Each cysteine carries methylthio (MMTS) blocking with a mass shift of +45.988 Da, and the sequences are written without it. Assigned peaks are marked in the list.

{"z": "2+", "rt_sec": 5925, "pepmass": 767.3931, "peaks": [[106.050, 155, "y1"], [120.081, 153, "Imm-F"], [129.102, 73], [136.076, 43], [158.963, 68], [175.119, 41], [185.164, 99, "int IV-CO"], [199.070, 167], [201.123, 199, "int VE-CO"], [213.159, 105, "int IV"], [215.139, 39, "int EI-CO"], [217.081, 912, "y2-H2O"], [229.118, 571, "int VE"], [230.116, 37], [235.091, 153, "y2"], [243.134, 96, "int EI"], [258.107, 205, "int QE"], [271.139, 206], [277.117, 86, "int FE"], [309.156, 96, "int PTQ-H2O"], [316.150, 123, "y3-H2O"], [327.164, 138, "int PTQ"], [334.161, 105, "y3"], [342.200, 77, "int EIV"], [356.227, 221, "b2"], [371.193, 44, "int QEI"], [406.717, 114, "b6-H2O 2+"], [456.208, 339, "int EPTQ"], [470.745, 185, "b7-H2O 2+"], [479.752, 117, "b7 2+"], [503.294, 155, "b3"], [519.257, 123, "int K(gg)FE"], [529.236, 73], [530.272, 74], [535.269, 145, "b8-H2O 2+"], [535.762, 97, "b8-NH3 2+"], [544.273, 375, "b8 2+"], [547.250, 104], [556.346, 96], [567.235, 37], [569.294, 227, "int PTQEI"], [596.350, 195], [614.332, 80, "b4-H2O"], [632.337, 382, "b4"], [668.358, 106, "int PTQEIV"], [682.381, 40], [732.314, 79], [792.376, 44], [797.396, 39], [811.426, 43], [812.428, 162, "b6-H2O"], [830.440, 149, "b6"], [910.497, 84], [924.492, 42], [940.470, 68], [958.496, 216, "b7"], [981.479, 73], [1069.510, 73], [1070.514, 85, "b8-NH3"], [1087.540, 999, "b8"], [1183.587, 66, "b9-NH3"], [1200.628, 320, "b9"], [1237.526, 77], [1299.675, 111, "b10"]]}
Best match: LK(gg)FEPTQEIVES (likely, 75%)
Precursor neutral mass: 1532.772 Da

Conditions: The origin of the sample is Saccharomyces cerevisiae. Experimental condition: material: whole cell lysate, affinity pulldown eluate; medium: YPD; time: mid-exponential phase. The peptides come from proteins digested with trypsin. What were the spectra measured on? Q Exactive.